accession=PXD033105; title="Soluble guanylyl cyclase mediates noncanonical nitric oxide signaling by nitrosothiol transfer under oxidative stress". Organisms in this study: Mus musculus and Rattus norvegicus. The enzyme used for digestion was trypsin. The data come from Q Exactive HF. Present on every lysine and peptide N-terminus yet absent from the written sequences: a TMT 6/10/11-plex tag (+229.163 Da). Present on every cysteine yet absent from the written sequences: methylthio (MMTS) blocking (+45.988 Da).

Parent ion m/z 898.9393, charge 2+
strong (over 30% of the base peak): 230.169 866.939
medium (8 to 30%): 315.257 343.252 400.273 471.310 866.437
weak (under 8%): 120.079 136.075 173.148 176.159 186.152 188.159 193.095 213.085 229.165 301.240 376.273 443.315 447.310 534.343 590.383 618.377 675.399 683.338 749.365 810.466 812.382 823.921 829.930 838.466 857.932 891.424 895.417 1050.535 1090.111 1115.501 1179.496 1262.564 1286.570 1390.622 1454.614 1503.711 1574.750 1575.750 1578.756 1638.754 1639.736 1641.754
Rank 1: IGAFGYM(+15.99)ECSAK
Confidence: 99%
Mods: oxidation on M7
Elemental formula: C73[13C]8H127N15[15N]2O22S3
Calculated monoisotopic mass: 1795.8713 Da
Mass error: -4.0 ppm
Bonds covered: 11 of 11
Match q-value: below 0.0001
Neutral mass: 1795.864 Da
Order not fixed by the main ion series: none
Interpreted peaks:
ion	m/z
parent-CH4SO++	866.939
tag ion	230.169
a1	315.257
b1	343.252
b2	400.273
b3	471.310
y1	376.273
a6	810.466
b4	618.377
y11-CH4SO	1390.622
a3	443.315
a4	590.383
b5	675.399
y2	447.310
y8-CH4SO	1115.501
y4	683.338
y6-CH4SO	895.417
Imm-F	120.079
Imm-Y	136.075
y9-CH4SO	1262.564
y5	812.382
y11	1454.614
b6	838.466
y8	1179.496
y3	534.343
b10-CH4SO	1286.570
b8-CH4SO	1050.535